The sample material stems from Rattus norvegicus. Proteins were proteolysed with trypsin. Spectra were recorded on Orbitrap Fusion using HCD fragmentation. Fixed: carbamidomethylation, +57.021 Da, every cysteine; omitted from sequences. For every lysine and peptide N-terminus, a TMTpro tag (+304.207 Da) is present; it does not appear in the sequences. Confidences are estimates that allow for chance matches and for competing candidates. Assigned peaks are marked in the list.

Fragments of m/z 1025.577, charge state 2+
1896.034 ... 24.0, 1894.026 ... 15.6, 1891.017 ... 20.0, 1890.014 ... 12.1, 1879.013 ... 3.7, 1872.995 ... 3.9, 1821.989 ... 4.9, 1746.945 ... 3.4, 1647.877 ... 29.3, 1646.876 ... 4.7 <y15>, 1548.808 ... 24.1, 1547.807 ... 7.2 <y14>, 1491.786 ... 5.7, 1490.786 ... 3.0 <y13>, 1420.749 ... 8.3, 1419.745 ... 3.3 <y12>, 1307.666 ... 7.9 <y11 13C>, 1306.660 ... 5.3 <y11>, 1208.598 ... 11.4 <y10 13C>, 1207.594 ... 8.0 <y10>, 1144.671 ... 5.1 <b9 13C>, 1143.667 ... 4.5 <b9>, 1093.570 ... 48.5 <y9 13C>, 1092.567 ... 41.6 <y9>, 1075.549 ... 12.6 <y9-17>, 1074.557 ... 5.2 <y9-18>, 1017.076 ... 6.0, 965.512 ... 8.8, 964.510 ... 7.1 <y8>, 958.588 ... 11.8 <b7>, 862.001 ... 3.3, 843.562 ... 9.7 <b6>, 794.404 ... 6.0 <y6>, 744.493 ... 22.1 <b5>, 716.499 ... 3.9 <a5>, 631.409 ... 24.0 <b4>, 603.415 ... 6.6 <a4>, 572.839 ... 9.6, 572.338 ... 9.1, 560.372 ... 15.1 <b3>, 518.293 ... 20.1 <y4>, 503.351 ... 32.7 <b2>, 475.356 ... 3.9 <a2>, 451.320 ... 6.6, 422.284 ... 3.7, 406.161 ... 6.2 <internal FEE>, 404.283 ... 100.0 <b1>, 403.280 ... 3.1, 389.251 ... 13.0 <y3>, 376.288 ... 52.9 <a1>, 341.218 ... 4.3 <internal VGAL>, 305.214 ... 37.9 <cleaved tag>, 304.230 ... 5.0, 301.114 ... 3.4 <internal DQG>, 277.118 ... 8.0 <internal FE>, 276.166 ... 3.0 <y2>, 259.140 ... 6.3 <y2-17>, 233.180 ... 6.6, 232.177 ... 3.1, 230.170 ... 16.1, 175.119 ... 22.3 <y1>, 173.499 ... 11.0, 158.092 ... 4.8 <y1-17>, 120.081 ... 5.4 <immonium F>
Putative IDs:
1) VVGALVDQGIFEELTR, 99%
Modifications: only the fixed ones
Calculated mass: 2049.1431 Da
Share of listed intensity explained: 71%
Measured neutral mass: 2049.139 Da